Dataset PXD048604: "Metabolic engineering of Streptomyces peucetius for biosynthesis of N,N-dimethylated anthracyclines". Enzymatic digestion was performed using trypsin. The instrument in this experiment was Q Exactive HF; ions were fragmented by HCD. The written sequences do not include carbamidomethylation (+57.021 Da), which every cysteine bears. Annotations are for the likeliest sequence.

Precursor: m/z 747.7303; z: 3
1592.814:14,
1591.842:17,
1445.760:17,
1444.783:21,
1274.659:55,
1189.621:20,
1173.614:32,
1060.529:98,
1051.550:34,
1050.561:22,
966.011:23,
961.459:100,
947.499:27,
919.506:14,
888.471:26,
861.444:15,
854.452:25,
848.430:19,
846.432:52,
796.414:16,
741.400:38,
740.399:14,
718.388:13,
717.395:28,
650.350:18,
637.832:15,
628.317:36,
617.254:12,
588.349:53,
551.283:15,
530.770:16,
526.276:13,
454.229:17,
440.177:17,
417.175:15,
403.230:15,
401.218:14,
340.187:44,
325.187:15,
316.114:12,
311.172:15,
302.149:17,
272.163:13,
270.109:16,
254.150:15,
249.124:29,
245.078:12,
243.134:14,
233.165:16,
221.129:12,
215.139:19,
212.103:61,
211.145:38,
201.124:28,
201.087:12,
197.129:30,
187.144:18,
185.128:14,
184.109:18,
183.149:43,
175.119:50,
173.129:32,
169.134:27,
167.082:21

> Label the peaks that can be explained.
y1 (175.119), y3 (403.230), y5 (588.349), y6 (717.395), y7 (846.432), y8 (961.459), y9 (1060.529), y9++ (530.770), y10 (1173.614), y11 (1274.659), y11++ (637.832), y13 (1444.783), y14 (1591.842), y14++ (796.414), y17++ (966.011), b2 (197.129), b3 (311.172), b6 (650.350), b8 (854.452), b10-H2O (1050.561), b10-NH3 (1051.550), a2 (169.134), internal-PL-CO (183.149), internal-PN-CO (184.109), internal-IT-CO (187.144), internal-PL (211.145), internal-PN (212.103), internal-IT (215.139), internal-LE (243.134), internal-DE (245.078), internal-GIT-H2O (254.150), internal-GIT (272.163), internal-EEG (316.114), internal-NPL (325.187), internal-PLE (340.187), internal-NPLE (454.229), internal-PNPLE (551.283)

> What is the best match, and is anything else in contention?
VPNPLEFGITIVDEEGKVER
Conf.: confident, 99%
Other possibilities: none in contention

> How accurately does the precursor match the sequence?
Computed m/z 747.7302, giving +0.1 ppm error.

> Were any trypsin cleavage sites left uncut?
The number of missed sites is 1: after K17.

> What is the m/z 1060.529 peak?
The peak at m/z 1060.529 comes from y9, that is, the last 9 residues (VDEEGKVER), charge 1+.